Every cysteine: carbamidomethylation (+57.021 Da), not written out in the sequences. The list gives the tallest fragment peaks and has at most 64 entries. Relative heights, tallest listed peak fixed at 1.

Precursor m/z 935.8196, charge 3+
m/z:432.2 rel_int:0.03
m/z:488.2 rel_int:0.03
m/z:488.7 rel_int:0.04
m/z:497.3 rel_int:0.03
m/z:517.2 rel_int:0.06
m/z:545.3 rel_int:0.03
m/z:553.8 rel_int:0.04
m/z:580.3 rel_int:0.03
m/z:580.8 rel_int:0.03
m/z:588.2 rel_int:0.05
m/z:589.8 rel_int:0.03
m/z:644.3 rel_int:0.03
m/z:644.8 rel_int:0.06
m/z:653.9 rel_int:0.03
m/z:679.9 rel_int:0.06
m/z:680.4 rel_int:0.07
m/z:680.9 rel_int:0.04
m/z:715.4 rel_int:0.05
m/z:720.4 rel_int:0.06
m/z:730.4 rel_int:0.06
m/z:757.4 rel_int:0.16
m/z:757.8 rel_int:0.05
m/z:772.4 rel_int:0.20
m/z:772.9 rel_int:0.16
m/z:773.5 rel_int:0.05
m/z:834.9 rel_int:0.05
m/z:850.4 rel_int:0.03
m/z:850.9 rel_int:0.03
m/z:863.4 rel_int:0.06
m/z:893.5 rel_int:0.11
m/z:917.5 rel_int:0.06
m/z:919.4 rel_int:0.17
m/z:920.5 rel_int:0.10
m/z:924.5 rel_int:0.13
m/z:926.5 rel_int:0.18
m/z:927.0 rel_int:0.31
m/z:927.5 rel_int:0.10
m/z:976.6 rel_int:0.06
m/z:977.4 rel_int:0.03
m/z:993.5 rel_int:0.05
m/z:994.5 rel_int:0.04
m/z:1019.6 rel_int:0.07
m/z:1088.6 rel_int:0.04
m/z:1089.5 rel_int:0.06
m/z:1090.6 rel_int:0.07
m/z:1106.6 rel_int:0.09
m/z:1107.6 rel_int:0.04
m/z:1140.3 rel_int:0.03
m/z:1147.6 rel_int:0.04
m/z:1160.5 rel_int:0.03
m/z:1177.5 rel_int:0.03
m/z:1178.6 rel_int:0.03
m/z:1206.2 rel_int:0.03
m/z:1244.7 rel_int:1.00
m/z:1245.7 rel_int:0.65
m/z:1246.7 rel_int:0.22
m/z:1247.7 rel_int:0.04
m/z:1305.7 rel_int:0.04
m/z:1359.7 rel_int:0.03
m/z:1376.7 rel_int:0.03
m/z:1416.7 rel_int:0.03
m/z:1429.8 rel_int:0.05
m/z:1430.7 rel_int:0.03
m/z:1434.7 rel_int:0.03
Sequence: QHEREAEIIAQAGKPGAVTVATNMAGR
Reliability: 99%
Modifications: none | Calculated monoisotopic mass: 2804.4352 Da | Error: +0.6 ppm | Bonds covered: 13 of 26 | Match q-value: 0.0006 | Neutral mass: 2804.437 Da | Stretches of unproven order: H2-E3, R4-E5, A6-I8, A10-Q11, G13-K14, T19-V20, A21-R27
Assignments: 1244.7 = y13+, 1245.7 = y13+ iso1, 772.4 = b14-H2O++, 893.5 = y26+++, 920.5 = y9+, 1106.6 = b9+, 680.4 = b5+, 1019.6 = y10+, 1090.6 = y11+, 976.6 = b8-NH3+, 1089.5 = b9-NH3+, 720.4 = y7+, 863.4 = b7-NH3+, 993.5 = b8+, 1429.8 = y15+, 715.4 = y15++, 1147.6 = y12+, 1107.6 = b9+ iso1, 994.5 = b8+ iso1, 1305.7 = b11+, 1088.6 = b9-H2O+, 497.3 = b8++, 1416.7 = b13-NH3+, 1376.7 = b12+, 1359.7 = b12-NH3+, 977.4 = b8-NH3+ iso1, 1430.7 = y15+ iso1, 1160.5 = b10-NH3+, 1206.2 = y24++, 850.4 = y18++

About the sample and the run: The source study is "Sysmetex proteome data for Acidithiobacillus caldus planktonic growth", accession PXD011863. Sample origin: Acidithiobacillus caldus. Part of a biomining project studying planktonic and mineral-attached (biofilm) cells of acidophilic bacteria during chalcopyrite bioleaching, alone or in combinations and inoculation orders. This dataset holds proteomes of planktonic Acidithiobacillus caldus cells. Recorded for this sample: material: planktonic cells. Cleavage enzyme: trypsin. The instrument used was LTQ Orbitrap Elite. Fragment masses are of low resolution, good to about 0.5 m/z.